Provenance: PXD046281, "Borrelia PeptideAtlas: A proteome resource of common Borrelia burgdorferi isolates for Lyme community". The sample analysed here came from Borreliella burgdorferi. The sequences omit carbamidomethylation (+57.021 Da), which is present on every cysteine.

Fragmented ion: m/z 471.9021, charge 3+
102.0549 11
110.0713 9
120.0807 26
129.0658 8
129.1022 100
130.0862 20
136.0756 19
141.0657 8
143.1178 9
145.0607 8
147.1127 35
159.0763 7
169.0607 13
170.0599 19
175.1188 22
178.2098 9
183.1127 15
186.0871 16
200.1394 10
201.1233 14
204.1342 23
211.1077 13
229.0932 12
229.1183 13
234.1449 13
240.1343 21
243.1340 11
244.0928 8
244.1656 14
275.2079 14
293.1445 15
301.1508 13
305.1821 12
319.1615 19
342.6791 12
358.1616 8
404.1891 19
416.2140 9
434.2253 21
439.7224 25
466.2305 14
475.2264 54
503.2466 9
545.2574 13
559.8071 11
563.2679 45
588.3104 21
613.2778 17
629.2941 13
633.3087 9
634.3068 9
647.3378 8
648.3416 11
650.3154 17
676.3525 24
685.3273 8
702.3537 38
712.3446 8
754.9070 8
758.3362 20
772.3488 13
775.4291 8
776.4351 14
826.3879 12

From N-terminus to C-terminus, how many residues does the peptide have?
Number of residues: 13.

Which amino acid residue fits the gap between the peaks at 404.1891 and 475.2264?
Gap of 71.0373 observed, consistent with residue mass 71.0371 for alanine (A).

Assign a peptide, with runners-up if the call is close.
1. GTGHM(ox)IVNIANDR (confident)

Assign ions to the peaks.
y1 = 175.1188; y3 = 404.1891; y4 = 475.2264; y5 = 588.3104; y6 = 702.3537; b2 = 159.0763; b6 = 613.2778; b7 = 712.3446; b8 = 826.3879; y6-NH3 = 685.3273; y6-H2O++ = 342.6791; b2-H2O = 141.0657; b7-CH4SO = 648.3416; parent-NH3+++ = 466.2305; imm. H = 110.0713

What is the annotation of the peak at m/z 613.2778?
m/z 613.2778 = b6; the first 6 residues (GTGHMI), charge 1+.

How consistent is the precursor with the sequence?
The theoretical m/z is 471.9016, which gives an error of +1.0 ppm.

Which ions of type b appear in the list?
b2, b6, b7 and b8.

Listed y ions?
y1, y3, y4, y5 and y6.